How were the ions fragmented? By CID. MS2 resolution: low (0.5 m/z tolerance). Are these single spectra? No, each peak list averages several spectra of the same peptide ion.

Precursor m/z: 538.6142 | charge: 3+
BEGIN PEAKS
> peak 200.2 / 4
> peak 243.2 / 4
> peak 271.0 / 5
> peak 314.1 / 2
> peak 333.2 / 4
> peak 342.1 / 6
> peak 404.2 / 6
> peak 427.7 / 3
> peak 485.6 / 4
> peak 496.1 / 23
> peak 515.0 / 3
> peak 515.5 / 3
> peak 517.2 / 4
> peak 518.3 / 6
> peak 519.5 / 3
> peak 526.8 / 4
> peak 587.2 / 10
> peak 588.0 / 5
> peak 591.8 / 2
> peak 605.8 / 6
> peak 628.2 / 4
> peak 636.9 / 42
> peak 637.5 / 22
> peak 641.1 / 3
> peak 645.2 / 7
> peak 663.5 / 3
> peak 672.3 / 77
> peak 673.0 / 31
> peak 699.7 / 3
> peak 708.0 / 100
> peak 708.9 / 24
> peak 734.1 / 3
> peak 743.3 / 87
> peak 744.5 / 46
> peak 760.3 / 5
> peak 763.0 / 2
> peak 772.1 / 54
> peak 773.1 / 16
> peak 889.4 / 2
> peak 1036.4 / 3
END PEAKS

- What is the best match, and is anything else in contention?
  #1 AGAAAVHFEDQLASVK: 0.99

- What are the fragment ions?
  b4 = 271.0 | y3 = 333.2 | b5 = 342.1 | y4 = 404.2 | b9 2+ = 427.7 | y14 3+ = 496.1 | y5 = 517.2 | y10 2+ = 587.2 | b12 2+ = 605.8 | y11 2+ = 636.9 | y6 = 645.2 | y12 2+ = 672.3 | y13 2+ = 708.0 | y14 2+ = 743.3 | y7 = 760.3 | y15 2+ = 772.1 | y8 = 889.4 | y9 = 1036.4

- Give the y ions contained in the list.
  y3, y4, y5, y6, y7, y8, y9, y10, y11, y12, y13, y14 and y15.

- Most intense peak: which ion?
  m/z 708.0 corresponds to y13 2+, i.e. the last 13 residues (AAVHFEDQLASVK), charge 2+.

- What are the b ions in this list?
  b4, b5, b9 and b12.

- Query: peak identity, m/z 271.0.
  The identity of the m/z 271.0 peak is b4: the first 4 residues (AGAA), charge 1+.